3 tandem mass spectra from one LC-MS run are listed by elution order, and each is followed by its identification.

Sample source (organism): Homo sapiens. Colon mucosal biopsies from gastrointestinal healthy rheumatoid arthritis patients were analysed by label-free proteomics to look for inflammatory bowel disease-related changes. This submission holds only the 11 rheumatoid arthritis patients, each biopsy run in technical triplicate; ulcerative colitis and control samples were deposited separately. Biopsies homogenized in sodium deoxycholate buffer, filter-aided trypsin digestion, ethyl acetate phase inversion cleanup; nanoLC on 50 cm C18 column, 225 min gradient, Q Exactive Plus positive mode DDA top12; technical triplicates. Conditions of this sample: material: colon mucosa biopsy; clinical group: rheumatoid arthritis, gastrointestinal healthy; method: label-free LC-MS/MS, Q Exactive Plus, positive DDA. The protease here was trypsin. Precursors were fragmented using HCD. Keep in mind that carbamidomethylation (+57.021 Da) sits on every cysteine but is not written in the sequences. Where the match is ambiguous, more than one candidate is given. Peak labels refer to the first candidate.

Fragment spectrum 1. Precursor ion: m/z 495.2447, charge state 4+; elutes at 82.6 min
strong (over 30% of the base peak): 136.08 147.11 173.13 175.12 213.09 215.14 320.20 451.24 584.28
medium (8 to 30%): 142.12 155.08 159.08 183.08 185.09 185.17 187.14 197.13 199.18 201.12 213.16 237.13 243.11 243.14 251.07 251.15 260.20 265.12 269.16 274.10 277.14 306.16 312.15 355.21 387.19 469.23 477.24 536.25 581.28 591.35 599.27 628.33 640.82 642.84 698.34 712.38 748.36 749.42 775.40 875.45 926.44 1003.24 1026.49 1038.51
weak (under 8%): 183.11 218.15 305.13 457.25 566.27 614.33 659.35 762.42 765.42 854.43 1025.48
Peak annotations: 147.11: y1; 218.15: y2; 355.21: y3; 584.28: y5; 712.38: y6; 875.45: y7; 1038.51: y8; 640.82: y10^2; 215.14: b2; 387.19: b4; 599.27: b6; 698.34: b7; 201.12: y2-NH3; 566.27: y5-H2O; 197.13: b2-H2O; 187.14: a2; 274.10: int. TGD; 312.15: int. PDV; 136.08: imm. Y
Sequence: LTGDPDVLEYYKNDHAK, 99%
Taxon: Homo sapiens; Measured neutral mass: 1976.950 Da

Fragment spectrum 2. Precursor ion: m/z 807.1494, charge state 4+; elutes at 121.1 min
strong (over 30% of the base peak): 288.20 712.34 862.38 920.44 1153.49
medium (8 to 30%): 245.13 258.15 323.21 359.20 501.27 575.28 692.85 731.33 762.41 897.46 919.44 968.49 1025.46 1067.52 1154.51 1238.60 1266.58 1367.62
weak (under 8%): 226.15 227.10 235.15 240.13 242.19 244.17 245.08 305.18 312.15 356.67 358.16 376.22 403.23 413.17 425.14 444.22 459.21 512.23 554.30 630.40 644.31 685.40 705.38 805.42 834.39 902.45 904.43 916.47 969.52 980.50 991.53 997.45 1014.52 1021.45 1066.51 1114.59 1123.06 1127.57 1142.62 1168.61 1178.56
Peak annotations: 288.20: y2; 403.23: y3; 575.28: y5; 712.34: y6; 356.67: y6^2; 897.46: y8; 968.49: y9; 1168.61: y11; 705.38: y13^2; 444.22: b4; 644.31: b6; 731.33: b7; 862.38: b8; 1153.49: b10; 1266.58: b11; 242.19: int. IK; 425.14: int. HGDD
Sequence: SRAEAESMYQIKYEELQSLAGKHGDDLR picked at isotope +1, 90%
Taxon: Homo sapiens; Measured neutral mass: 3224.568 Da (M+1 peak)

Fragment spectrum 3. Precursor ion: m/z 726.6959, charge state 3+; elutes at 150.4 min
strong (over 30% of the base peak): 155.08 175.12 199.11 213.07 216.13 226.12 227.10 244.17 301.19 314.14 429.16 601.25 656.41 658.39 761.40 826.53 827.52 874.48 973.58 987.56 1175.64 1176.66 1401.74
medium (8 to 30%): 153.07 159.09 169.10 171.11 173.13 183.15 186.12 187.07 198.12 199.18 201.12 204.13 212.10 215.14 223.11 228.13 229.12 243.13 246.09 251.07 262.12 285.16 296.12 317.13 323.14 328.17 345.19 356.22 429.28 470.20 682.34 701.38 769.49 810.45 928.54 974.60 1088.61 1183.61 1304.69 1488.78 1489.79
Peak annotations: 244.17: y2; 301.19: y3; 429.28: y4; 656.41: y6; 769.49: y7; 826.53: y8; 973.58: y9; 1088.61: y10; 1175.64: y11; 1304.69: y12; 1401.74: y13; 701.38: y13^2; 1488.78: y14; 155.08: b2; 226.12: b3; 470.20: b5-NH3; 601.25: b6-NH3; 198.12: a3; 169.10: int. PA; 171.11: int. GI; 186.12: int. KG; 199.11: int. PE-CO; 227.10: int. PE; 228.13: int. IN; 246.09: int. NM; 262.12: int. FN; 285.16: int. GIN; 296.12: int. SPE-H2O; 314.14: int. SPE; 317.13: int. NMA; 429.16: int. PESD
Sequence: GPAFNMASPESDFGINLKGPK picked at isotope +1, 90%
Taxon: Homo sapiens; Measured neutral mass: 2177.066 Da (M+1 peak)